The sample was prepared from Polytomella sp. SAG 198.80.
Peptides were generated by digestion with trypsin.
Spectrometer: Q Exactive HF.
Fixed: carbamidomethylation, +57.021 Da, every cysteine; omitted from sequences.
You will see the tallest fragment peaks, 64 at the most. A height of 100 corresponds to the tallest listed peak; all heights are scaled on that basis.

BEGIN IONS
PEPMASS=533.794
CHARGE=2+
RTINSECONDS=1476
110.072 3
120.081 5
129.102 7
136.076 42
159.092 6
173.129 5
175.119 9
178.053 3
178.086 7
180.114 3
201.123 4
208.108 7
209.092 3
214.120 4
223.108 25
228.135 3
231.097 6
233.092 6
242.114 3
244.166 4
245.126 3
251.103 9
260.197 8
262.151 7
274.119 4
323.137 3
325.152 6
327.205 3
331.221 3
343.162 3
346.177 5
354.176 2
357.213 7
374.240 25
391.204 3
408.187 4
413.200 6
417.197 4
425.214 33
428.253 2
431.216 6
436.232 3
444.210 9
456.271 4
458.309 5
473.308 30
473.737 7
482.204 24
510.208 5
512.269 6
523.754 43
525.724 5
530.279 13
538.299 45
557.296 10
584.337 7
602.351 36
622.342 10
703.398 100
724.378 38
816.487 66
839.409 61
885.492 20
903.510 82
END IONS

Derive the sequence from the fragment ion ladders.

For precursor m/z 533.794 and charge 2+: neutral mass 1065.573 Da.

y ions, from the C-terminus, starting at water plus a proton (19.018):
y2 260.197: +241.179 = maybe K + L/I; order not shown
y3 374.240: +114.043 = N
y4 473.308: +99.068 = V
y5 602.351: +129.043 = E
y6 703.398: +101.047 = T
y7 816.487: +113.089 = L/I
y8 903.510: +87.023 = S
MH+ minus the last y ion: 163.07 = Y

From these steps alone: YSLTEVN<241.179>. Each L may be isoleucine.

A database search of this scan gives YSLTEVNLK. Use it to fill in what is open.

241.179 Da is LK, whose residues add up to 241.179.
Calculated mass 1065.571 Da; observed 1065.573 Da.

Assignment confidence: 0.99
Matched peaks:
y6	703.398
y8	903.510
y7	816.487
Imm-Y	136.076
y5	602.351
y4	473.308
a2	223.108
y3	374.240
b2	251.103
internal-TEVN	444.210
y2	260.197
y3-NH3	357.213
y1-H2O	129.102
y5-H2O	584.337
internal-TE	231.097
internal-SLTE	431.216
internal-EVN-H2O	325.152
b2-H2O	233.092
b3-H2O	346.177
internal-SL-CO	173.129
internal-SL	201.123
internal-VN	214.120
internal-EVN	343.162
internal-VNL	327.205
internal-NL	228.135